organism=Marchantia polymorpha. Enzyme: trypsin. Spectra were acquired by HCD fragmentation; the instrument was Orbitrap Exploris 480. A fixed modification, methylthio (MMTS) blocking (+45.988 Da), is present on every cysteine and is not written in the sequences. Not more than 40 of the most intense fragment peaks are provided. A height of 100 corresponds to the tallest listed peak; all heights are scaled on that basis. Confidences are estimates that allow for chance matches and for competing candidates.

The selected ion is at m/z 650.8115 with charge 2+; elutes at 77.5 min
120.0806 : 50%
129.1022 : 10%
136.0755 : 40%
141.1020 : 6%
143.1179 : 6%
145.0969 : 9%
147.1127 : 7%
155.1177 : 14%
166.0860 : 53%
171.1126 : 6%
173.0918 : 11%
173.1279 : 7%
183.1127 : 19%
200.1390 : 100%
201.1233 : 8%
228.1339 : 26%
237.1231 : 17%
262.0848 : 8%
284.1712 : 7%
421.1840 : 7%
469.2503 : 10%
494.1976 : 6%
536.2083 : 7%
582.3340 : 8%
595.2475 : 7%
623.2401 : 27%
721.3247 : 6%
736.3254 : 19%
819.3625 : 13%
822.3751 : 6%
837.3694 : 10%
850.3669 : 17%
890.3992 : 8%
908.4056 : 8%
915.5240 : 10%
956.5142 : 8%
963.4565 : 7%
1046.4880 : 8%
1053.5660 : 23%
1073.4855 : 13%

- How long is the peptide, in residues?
  A total of 12 residues.

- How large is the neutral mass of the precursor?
  Evaluating 2 × (m/z − 1.00728) gives 1299.608 Da.

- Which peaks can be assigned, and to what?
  {"166.0860": "y1", "237.1231": "y2", "1073.4855": "y10", "228.1339": "b2", "721.3247": "b7", "850.3669": "b8", "963.4565": "b9", "1046.4880": "b10-H2O", "200.1390": "a2", "822.3751": "a8", "145.0969": "int TA-CO", "173.0918": "int TA", "173.1279": "int LS-CO", "183.1127": "int LS-H2O", "201.1233": "int LS", "421.1840": "int GPHE", "120.0806": "Imm-F"}

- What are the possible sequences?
  NLSDGPHEITAF (high)

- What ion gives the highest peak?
  The m/z 200.1390 peak is a2, meaning the first 2 residues (NL), charge 1+, minus CO.

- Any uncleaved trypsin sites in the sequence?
  No.

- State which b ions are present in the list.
  b2, b7, b8 and b9.

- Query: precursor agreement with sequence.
  The computed m/z is 650.8120; the error is therefore -0.8 ppm.